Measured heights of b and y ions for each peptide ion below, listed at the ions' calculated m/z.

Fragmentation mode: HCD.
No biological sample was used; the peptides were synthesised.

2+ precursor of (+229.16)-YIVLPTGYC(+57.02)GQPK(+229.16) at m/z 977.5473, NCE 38
376.28,"80" [y1]
393.23,"670" [b1]
473.33,"1000" [y2]
506.32,"720" [b2]
601.39,"20" [y3]
605.39,"710" [b3]
618.82,"20" [y9²⁺]
658.41,"80" [y4]
718.47,"300" [b4]
818.44,"60" [y5]
916.57,"10" [b6]
973.59,"10" [b7]
981.50,"20" [y6]
1038.52,"40" [y7]
1139.57,"20" [y8]
1236.62,"180" [y9]
1349.71,"40" [y10]
1448.78,"20" [y11]

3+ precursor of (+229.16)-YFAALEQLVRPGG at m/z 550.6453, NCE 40
230.11,"240" [y3]
386.21,"250" [y4]
393.23,"180" [b1]
485.28,"420" [y5]
540.30,"330" [b2]
598.37,"290" [y6]
611.34,"700" [b3]
682.38,"1000" [b4]
726.43,"270" [y7]
795.46,"220" [b5]
855.47,"190" [y8]
924.50,"110" [b6]

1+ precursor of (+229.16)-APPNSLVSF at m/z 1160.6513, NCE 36
166.09,"10" [y1]
253.12,"40" [y2]
301.21,"1000" [b1]
398.26,"330" [b2]
609.36,"200" [b4]
696.39,"420" [b5]
763.40,"70" [y7]
809.47,"270" [b6]
860.45,"760" [y8]
908.54,"90" [b7]
995.57,"20" [b8]

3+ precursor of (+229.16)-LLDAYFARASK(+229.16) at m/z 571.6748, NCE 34
343.25,"167" [b1]
345.73,"21" [y4²⁺]
376.28,"771" [y1]
381.25,"42" [y5²⁺]
454.78,"21" [y6²⁺]
456.34,"62" [b2]
463.31,"167" [y2]
534.34,"208" [y3]
536.31,"21" [y7²⁺]
571.83,"1000" [y8²⁺]
590.34,"83" [b8²⁺]
629.34,"62" [y9²⁺]
642.40,"104" [b4]
685.89,"125" [y10²⁺]
805.47,"146" [b5]
952.53,"21" [b6]

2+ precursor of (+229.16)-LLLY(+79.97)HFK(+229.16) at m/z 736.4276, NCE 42
343.25,"1000" [b1]
376.28,"570" [y1]
452.22,"30" [y4²⁺]
456.34,"720" [b2]
475.26,"10" [b5²⁺]
523.34,"510" [y2]
565.30,"10" [y6²⁺]
569.42,"410" [b3]
660.40,"250" [y3]
812.45,"150" [b4]
903.43,"60" [y4]
949.51,"50" [b5]
1016.52,"30" [y5]
1096.58,"20" [b6]
1129.60,"30" [y6]

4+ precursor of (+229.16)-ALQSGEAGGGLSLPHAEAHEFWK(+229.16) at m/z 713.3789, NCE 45
301.21,"780" [b1]
376.28,"1000" [y1]
414.29,"800" [b2]
488.27,"60" [y5²⁺]
542.35,"800" [b3]
562.36,"550" [y2]
588.31,"30" [y7²⁺]
623.82,"50" [y8²⁺]
629.38,"380" [b4]
686.40,"550" [b5]
692.35,"80" [y9²⁺]
709.42,"520" [y3]
740.88,"100" [y10²⁺]
741.38,"100" [y19³⁺]
797.42,"50" [y11²⁺]
815.45,"580" [b6]
838.47,"370" [y4]
886.48,"110" [b7]
943.50,"70" [b8]
975.52,"220" [y5]
1000.53,"60" [b9]
1046.56,"100" [y6]
1057.55,"170" [b10]
1175.60,"90" [y7]
1246.64,"100" [y8]

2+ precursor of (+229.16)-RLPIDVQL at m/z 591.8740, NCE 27
132.10,"10" [y1]
260.16,"60" [y2]
355.25,"30" [b4²⁺]
359.23,"30" [y3]
386.27,"30" [b1]
412.76,"1000" [b5²⁺]
462.30,"120" [b6²⁺]
499.36,"20" [b2]
526.33,"640" [b7²⁺]
596.41,"10" [b3]
684.39,"20" [y6]
709.49,"10" [b4]
797.48,"10" [y7]
824.52,"70" [b5]
923.59,"60" [b6]

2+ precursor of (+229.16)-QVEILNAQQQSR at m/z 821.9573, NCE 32
175.12,"250" [y1]
262.15,"70" [y2]
358.23,"1000" [b1]
390.21,"80" [y3]
457.30,"490" [b2]
518.27,"80" [y4]
586.34,"800" [b3]
646.33,"100" [y5]
699.42,"590" [b4]
717.36,"210" [y6]
812.51,"450" [b5]
831.41,"360" [y7]
926.55,"300" [b6]
944.49,"490" [y8]
997.59,"280" [b7]
1057.57,"480" [y9]
1125.65,"200" [b8]
1186.62,"610" [y10]
1253.71,"100" [b9]
1285.69,"770" [y11]

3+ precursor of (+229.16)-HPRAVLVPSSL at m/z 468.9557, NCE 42
110.07,"110" [immonium H]
132.10,"390" [y1]
219.13,"230" [y2]
310.70,"110" [b3²⁺]
346.21,"120" [b4²⁺]
367.23,"170" [b1]
395.75,"460" [b5²⁺]
403.22,"20" [y4]
452.29,"1000" [b6²⁺]
501.82,"400" [b7²⁺]
550.35,"70" [b8²⁺]
593.87,"40" [b9²⁺]
620.38,"10" [b3]
691.42,"20" [b4]
790.49,"80" [b5]
903.57,"170" [b6]
1002.64,"60" [b7]

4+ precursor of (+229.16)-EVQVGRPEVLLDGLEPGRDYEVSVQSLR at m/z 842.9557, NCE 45
175.12,"1000" [y1]
288.20,"150" [y2]
359.21,"420" [b1]
375.24,"70" [y3]
449.77,"130" [b6²⁺]
458.28,"360" [b2]
503.29,"80" [y4]
562.82,"180" [b8²⁺]
586.34,"530" [b3]
602.36,"80" [y5]
612.35,"170" [b9²⁺]
668.89,"180" [b10²⁺]
676.35,"60" [y11²⁺]
685.41,"260" [b4]
689.39,"220" [y6]
742.43,"190" [b5]
753.39,"280" [y13²⁺]
782.95,"410" [b12²⁺]
788.46,"260" [y7]
811.46,"380" [b13²⁺]
861.12,"90" [b21³⁺]
902.96,"260" [y16²⁺]
917.51,"160" [y8]
932.52,"130" [b15²⁺]
1080.57,"270" [y9]
1195.60,"150" [y10]

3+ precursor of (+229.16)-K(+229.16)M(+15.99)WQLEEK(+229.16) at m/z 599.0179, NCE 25
294.22,"111" [b1²⁺]
367.74,"222" [b2²⁺]
376.28,"333" [y1]
460.78,"333" [b3²⁺]
505.32,"444" [y2]
524.80,"1000" [b4²⁺]
581.35,"778" [b5²⁺]
634.36,"667" [y3]
645.87,"667" [b6²⁺]
710.39,"444" [b7²⁺]
747.45,"778" [y4]
875.50,"222" [y5]
1061.58,"111" [y6]

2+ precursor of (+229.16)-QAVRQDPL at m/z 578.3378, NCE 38
229.15,"90" [y2]
342.72,"40" [b4²⁺]
358.23,"30" [b1]
406.75,"20" [b5²⁺]
429.27,"40" [b2]
464.26,"1000" [b6²⁺]
528.33,"40" [b3]